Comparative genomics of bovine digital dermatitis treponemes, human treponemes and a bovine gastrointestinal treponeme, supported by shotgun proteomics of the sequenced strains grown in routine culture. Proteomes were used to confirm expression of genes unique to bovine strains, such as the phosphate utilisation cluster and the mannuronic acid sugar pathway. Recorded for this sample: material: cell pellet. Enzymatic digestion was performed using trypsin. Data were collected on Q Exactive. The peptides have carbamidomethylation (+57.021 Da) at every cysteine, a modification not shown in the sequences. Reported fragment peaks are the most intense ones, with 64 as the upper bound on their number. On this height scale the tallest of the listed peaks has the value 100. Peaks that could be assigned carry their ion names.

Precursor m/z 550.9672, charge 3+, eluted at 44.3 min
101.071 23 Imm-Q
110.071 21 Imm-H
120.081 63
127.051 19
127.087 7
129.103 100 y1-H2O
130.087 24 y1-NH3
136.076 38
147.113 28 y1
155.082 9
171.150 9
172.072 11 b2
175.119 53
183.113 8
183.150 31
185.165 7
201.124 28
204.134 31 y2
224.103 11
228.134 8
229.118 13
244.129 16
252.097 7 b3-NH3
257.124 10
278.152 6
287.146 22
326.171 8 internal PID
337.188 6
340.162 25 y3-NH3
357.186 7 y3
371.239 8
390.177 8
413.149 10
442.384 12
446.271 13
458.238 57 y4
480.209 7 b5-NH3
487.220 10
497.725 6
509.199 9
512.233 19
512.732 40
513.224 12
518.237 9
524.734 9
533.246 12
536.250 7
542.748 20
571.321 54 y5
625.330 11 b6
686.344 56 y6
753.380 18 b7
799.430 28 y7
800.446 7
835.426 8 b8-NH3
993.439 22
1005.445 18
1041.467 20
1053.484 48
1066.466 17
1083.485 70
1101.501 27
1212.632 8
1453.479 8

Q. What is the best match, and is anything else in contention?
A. {"NGPIDKQVLDLTH[+15.9949]GK": "high"}

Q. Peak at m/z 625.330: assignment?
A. Identity of m/z 625.330: b6 - the first 6 residues (NGPIDK), charge 1+.